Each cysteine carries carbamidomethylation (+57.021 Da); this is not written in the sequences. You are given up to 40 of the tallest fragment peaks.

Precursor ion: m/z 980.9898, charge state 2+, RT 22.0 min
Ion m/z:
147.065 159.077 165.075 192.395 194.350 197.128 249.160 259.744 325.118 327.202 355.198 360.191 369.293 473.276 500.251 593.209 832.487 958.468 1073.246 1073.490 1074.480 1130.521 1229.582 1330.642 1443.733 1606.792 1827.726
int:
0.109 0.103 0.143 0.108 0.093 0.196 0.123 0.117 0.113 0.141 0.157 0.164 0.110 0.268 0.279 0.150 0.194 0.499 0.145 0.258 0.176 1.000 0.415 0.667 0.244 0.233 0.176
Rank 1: SAPVYITVGDGGNQEGLAGR
Probability: 90%
PTMs: none; Calculated mass: 1959.9650 Da; Error: +0.0 ppm; Explained intensity: 72%; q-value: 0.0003; Observed mass: 1959.965 Da
Annotated peaks:
159.077 → b2+
197.128 → int. PV
327.202 → a4+
355.198 → b4+
360.191 → int. PVY
473.276 → y5+
500.251 → b5-H2O+
958.468 → y10+
1073.490 → y11+
1130.521 → y12+
1229.582 → y13+
1330.642 → y14+
1443.733 → y15+
1606.792 → y16+

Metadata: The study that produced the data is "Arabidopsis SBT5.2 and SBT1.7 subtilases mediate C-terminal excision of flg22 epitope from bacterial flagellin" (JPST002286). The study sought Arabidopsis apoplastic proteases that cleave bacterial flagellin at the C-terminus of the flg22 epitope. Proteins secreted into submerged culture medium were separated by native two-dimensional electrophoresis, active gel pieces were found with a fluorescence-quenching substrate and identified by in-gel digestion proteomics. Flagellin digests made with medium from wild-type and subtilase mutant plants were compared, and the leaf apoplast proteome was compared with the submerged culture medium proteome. The sample: organism: Arabidopsis thaliana; strain: Columbia; material: native 2D gel piece of submerged culture medium; genotype: wild type; medium: B5 liquid medium with 1% sucrose; extract: in-gel Lys-C/trypsin digest. Protease used: trypsin. Note that the data were acquired on Q Exactive with HCD fragmentation.